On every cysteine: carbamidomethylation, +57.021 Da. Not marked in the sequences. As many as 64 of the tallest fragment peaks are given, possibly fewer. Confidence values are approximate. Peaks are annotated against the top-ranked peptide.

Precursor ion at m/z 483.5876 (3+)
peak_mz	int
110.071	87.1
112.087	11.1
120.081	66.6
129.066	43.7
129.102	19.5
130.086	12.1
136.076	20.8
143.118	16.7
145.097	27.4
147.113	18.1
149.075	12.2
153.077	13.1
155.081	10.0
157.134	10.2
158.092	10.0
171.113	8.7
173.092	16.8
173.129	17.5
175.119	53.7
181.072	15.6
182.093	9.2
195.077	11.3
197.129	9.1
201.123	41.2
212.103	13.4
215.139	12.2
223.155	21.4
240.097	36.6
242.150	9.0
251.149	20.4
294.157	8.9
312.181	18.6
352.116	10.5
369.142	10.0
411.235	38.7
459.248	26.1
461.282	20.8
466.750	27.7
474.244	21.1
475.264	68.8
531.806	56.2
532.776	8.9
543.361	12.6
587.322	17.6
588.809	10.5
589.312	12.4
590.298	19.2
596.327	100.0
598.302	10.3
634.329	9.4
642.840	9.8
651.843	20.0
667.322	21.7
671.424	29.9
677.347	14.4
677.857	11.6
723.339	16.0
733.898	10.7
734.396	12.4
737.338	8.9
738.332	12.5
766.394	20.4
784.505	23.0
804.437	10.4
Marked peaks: y1 +R at 175.119; y6^2+ at 411.235; y7^2+ +Q at 475.264; y8^2+ +L at 531.806; y9^2+ +E at 596.327; y1-NH3 at 158.092; y6-NH3 at 804.437; y7-NH3^2+ at 466.750; y9-H2O^2+ at 587.322; y10-NH3^2+ at 651.843; b2-H2O at 240.097; b3-H2O at 369.142; imm R-NH3 at 112.087; imm F at 120.081
ID: EQELQFERLTR
Reliability: 0.99
Theoretical neutral mass: 1447.7419 Da
Mass error: -0.7 ppm
Cleavages seen: 5 of 10
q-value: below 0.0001
Order taken from the database: E1-Q2, F6-T10

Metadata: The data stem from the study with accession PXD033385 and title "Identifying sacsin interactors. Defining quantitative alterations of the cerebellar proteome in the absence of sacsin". The study's record names Homo sapiens and Mus musculus. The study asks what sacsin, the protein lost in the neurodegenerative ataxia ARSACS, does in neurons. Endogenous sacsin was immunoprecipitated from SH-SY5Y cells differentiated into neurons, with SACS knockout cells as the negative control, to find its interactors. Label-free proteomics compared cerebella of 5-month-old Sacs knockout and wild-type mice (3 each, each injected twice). Sample conditions: strain: C57BL/6; material: cerebellum; genotype: wild type; extract: whole tissue lysate (8 M urea); method: Orbitrap Exploris 480. Digest: trypsin. Fragmentation | HCD.